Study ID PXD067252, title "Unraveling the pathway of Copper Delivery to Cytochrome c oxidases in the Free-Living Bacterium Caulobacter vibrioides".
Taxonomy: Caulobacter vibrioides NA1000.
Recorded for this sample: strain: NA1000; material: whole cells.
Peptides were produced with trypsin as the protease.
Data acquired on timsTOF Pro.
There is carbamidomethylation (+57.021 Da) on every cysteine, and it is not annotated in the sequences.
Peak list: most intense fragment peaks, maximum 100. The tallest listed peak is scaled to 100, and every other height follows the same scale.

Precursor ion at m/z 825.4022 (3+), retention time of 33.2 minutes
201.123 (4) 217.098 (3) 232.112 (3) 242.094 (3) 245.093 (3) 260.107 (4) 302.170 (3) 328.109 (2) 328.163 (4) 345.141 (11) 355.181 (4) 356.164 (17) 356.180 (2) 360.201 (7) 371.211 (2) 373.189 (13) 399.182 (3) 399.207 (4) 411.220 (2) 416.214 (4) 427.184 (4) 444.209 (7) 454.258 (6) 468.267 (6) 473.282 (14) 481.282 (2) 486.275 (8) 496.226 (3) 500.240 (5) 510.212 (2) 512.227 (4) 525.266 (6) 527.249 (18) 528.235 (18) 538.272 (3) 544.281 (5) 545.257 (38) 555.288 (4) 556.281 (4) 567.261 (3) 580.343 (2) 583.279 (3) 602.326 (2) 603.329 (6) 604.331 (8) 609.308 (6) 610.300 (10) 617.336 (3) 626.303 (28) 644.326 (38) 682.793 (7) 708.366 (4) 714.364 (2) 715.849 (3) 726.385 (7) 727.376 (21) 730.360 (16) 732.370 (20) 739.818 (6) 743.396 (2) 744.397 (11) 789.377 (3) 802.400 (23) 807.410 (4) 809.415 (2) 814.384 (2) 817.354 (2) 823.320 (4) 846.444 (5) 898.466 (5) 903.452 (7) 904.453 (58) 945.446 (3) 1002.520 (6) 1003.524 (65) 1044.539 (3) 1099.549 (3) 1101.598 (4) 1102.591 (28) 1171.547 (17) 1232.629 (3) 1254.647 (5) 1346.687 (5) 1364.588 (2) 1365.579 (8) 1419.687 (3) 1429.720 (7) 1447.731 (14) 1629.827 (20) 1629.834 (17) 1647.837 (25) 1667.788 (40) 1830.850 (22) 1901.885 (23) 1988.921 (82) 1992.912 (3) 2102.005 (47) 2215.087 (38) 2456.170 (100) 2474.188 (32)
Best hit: QMLLSAYPQRDPETNFEHAAR
Confidence in the match: 0.99
Modifications: none | Share of listed intensity explained: 38% | Protein match: NAD(P)H:FMN oxidoreductase family protein (CCNA_01516, A0A0H3C7J6) | Location: 112-132
Assignments:
a2: 232.112
b2-H2O: 242.094
b2: 260.107
int ETN: 345.141
b3-H2O: 355.181
b3-NH3: 356.164
b3: 373.189
y4: 454.258
b4-H2O: 468.267
b4: 486.275
b5-NH3: 556.281
y6: 730.360
b7: 807.410
b8: 904.453
y8: 945.446
y10: 1171.547
y14: 1667.788
y15: 1830.850
y16: 1901.885
y17: 1988.921
y18: 2102.005
y19: 2215.087
prec: 2474.188